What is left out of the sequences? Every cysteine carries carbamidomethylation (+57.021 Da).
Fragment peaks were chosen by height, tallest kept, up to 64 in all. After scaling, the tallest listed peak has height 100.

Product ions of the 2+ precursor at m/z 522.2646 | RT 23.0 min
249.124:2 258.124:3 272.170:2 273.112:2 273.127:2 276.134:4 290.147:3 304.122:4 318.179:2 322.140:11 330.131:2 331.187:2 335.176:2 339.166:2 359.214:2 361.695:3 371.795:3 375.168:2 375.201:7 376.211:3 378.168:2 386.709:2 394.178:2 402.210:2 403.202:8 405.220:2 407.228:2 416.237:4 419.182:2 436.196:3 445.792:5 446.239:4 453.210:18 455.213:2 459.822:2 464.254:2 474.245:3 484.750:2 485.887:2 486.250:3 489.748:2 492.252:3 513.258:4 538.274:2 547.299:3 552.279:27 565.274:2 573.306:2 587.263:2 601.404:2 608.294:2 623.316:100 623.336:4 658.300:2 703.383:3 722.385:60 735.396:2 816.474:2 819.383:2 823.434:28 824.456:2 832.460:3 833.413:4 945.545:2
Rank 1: GYTVAVYDR
Match confidence: 99%
Runners-up: none close
Modified residues: none
Formula: C47H70N12O15
Error: +6.0 ppm
Bond coverage: 6 of 8
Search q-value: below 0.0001
Protein match: 6-phosphogluconate dehydrogenase, decarboxylating (gnd, Q579X5)
Taxon: Brucella abortus
Order taken from the database: G1-Y2, D8-R9
Fragment assignments:
290.147: y2
322.140: b3
361.695: y6(2+)
378.168: int. VYD
403.202: b4-18
453.210: y3
484.750: y8-18(2+)
513.258: p-18(2+)
552.279: y4
573.306: b6-18
623.316: y5
722.385: y6
823.434: y7

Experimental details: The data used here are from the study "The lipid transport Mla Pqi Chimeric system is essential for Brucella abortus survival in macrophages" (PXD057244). The sample was obtained from Brucella abortus. Conditions of this sample: material: cell lysate; extract: Strep-tag affinity pull-down of MpcA (MagStrep XT beads). The protease here was trypsin. The mass spectrometer used for acquisition was timsTOF Pro.